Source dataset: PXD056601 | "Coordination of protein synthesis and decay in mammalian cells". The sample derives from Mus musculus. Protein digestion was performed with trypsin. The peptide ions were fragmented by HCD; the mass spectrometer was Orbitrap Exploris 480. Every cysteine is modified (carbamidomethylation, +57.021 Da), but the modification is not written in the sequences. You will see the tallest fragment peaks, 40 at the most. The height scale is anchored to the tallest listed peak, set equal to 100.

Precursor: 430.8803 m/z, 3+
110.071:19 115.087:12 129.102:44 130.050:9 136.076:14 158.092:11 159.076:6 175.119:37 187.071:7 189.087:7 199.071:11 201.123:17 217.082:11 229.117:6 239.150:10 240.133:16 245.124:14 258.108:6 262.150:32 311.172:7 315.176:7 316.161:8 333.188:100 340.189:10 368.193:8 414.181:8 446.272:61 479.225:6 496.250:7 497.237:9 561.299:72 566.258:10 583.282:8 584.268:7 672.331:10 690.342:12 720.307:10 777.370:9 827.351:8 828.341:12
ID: QKAGESEDLASR - 99%
Calculated monoisotopic mass: 1289.6212 Da
Mass error: -1.6 ppm
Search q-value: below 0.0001
Organism: Mus musculus
Measured neutral mass: 1289.619 Da
Residues the ladder does not order: Q1-E5
Fragment assignments: 158.09 = y1-NH3, 159.08 = int AS, 175.12 = y1, 187.07 = int GE, 189.09 = int ES-CO, 199.07 = int ES-H2O, 201.12 = int DL-CO, 217.08 = int ES, 229.12 = int DL, 239.15 = b2-H2O, 240.13 = b2-NH3, 245.12 = y2-NH3, 258.11 = int AGE, 262.15 = y2, 311.17 = b3-NH3, 315.18 = y3-H2O, 316.16 = y3-NH3, 333.19 = y3, 368.19 = b4-NH3, 414.18 = b8-H2O++, 446.27 = y4, 496.25 = b5-H2O, 497.24 = b5-NH3, 561.30 = y5, 583.28 = b6-H2O, 584.27 = b6-NH3, 672.33 = y6-H2O, 690.34 = y6, 777.37 = y7, 827.35 = b8-H2O, 828.34 = b8-NH3